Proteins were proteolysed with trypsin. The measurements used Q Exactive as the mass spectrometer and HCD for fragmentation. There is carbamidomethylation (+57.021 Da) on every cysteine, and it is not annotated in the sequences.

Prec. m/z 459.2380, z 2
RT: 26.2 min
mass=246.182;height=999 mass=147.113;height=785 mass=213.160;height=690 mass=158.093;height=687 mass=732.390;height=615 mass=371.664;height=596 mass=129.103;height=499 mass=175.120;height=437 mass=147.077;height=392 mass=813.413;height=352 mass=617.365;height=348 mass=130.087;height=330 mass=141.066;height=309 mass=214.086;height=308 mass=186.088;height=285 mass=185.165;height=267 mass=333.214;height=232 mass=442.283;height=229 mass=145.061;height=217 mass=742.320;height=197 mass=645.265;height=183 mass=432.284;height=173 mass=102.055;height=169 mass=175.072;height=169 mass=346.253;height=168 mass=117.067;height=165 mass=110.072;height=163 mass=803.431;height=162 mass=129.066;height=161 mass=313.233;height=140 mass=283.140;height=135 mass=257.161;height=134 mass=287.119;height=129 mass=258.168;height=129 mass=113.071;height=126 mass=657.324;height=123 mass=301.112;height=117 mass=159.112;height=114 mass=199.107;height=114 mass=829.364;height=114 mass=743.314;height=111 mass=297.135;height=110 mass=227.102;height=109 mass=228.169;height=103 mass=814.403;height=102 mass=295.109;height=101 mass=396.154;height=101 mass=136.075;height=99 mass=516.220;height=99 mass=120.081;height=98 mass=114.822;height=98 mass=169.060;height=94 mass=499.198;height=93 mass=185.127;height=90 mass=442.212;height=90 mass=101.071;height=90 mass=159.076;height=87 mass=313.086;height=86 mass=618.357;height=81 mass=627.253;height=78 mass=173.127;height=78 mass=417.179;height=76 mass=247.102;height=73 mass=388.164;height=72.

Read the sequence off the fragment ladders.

The precursor appears at m/z 459.2380 with charge 2+; its neutral mass is 916.461 Da.

y series, C-terminal residue first, counted from water plus a proton (19.018):
y1 147.113: +128.095 = K
y2 246.182: +99.069 = V
y3 333.214: +87.032 = S
y4 432.284: +99.070 = V
y6 617.365: +185.081 = a gap (could be A + N, or G + Q, in either order)
y7 732.390: +115.025 = D
y8 803.431: +71.041 = A
From the last y ion up to MH+: 114.04 = N

Start at 1.007 (a proton) and follow the b series from the N-terminus:
b2 186.088: +185.081 = a gap (could be A + N, or G + Q, in either order)
b3 301.112: +115.024 = D

Sequence with mass gaps: NAD{185.081}VSVK.

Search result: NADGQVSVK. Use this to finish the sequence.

185.081 Da is GQ, whose residues add up to 185.080.
Total: 916.461 Da calculated, 916.461 Da from the precursor.

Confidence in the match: 99%
Ion assignments:
147.113	y(1)
246.182	y(2)
333.214	y(3)
432.284	y(4)
617.365	y(6)
732.390	y(7)
803.431	y(8)
186.088	b(2)
301.112	b(3)
129.103	y(1)-H2O
130.087	y(1)-NH3
228.169	y(2)-H2O
169.060	b(2)-NH3
158.093	a(2)
101.071	Q immonium